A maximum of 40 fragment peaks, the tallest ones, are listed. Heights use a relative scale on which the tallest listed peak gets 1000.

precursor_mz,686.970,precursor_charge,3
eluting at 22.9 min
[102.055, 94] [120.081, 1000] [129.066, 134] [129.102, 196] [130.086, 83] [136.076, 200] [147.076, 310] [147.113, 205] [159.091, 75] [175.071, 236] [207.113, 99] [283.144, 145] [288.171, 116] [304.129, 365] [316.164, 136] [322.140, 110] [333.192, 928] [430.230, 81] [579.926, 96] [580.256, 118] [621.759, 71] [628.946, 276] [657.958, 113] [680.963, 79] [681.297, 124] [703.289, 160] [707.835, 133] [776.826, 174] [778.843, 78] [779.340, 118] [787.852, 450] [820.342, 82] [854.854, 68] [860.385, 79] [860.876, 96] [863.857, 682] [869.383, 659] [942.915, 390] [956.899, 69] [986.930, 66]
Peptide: SSFYC(cam)C(cam)KEHQRQDWK
Estimated probability: 0.90
Intensity explained: 87%
Cleavages seen: 7 of 14
Protein match: Egl nine homolog 1 (EGLN1, Q9GZT9)
Species: Homo sapiens
Order not fixed by the main ion series: C6-D13
Annotated peaks:
immonium E 102.055
immonium F 120.081
y1-H2O 129.102
y1-NH3 130.086
immonium Y 136.076
a2 147.076
y1 147.113
immonium W 159.091
b2 175.071
b3-H2O 304.129
y2-NH3 316.164
b3 322.140
y2 333.192
y12+++ 579.926
y12+++ isotope 580.256
y13+++ 628.946
y14+++ 657.958
p-H2O+++ 680.963
p-NH3+++ 681.297
y10++ 707.835
y11-H2O++ 778.843
y11-NH3++ 779.340
y11++ 787.852
b13-H2O++ 854.854
y12-H2O++ 860.385
y12-NH3++ 860.876
b13++ 863.857
y12++ 869.383
y13++ 942.915
b14++ 956.899

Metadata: The sample derives from Homo sapiens. Conditions of this sample: strain: HEK293T; medium: DMEM with 10% fetal calf serum and 2 mM glutamine; method: Q Exactive, HCD, label-free. The proteins underwent trypsin digestion. Peptide fragmentation: HCD.